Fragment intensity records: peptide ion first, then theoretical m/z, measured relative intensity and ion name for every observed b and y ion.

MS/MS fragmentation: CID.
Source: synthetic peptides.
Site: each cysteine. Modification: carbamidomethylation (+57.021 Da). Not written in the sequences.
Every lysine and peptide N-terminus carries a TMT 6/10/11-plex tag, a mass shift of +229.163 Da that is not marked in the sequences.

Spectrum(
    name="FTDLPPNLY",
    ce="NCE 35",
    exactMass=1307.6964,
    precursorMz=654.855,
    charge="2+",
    peakList=[(295.17, 28, "y2"), (506.26, 28, "y4"), (593.31, 55, "b3"), (603.31, 777, "y5"), (706.40, 999, "b4"), (803.45, 28, "b5"), (900.50, 28, "b6"), (1014.55, 139, "b7")]
)

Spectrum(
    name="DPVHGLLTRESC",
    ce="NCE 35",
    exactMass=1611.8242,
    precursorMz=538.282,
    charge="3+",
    peakList=[(179.05, 60, "y1"), (266.08, 30, "y2"), (326.64, 10, "y5++"), (339.69, 639, "b4++"), (345.20, 999, "b1"), (368.20, 869, "b5++"), (383.18, 10, "y6++"), (424.75, 450, "b6++"), (442.25, 220, "b2"), (468.23, 20, "y8++"), (481.29, 370, "b7++"), (541.32, 390, "b3"), (551.22, 120, "y4"), (586.30, 20, "y10++"), (609.86, 90, "b9++"), (634.82, 929, "y11++"), (652.27, 589, "y5"), (674.38, 120, "b10++"), (678.38, 60, "b4"), (717.90, 370, "b11++"), (735.40, 20, "b5"), (765.36, 659, "y6"), (878.44, 240, "y7"), (935.46, 829, "y8"), (1072.52, 30, "y9")]
)

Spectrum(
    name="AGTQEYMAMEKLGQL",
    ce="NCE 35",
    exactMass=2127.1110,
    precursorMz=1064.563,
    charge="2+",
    peakList=[(301.21, 32, "b1"), (358.23, 16, "b2"), (430.27, 174, "y4"), (459.28, 63, "b3"), (559.83, 32, "y8++"), (587.34, 79, "b4"), (706.88, 32, "y10++"), (716.38, 222, "b5"), (771.40, 32, "y11++"), (787.52, 206, "y5"), (835.43, 143, "y12++"), (849.93, 491, "b11++"), (879.44, 190, "b6"), (906.48, 507, "b12++"), (914.46, 95, "y14++"), (916.57, 143, "y6"), (934.99, 380, "b13++"), (999.02, 999, "b14++"), (1010.48, 206, "b7"), (1047.61, 206, "y7"), (1081.52, 159, "b8"), (1118.64, 206, "y8"), (1212.56, 111, "b9"), (1249.68, 159, "y9"), (1341.60, 159, "b10"), (1412.75, 174, "y10"), (1541.79, 95, "y11"), (1669.85, 32, "y12"), (1770.90, 32, "y13"), (1811.94, 16, "b12"), (1827.92, 48, "y14")]
)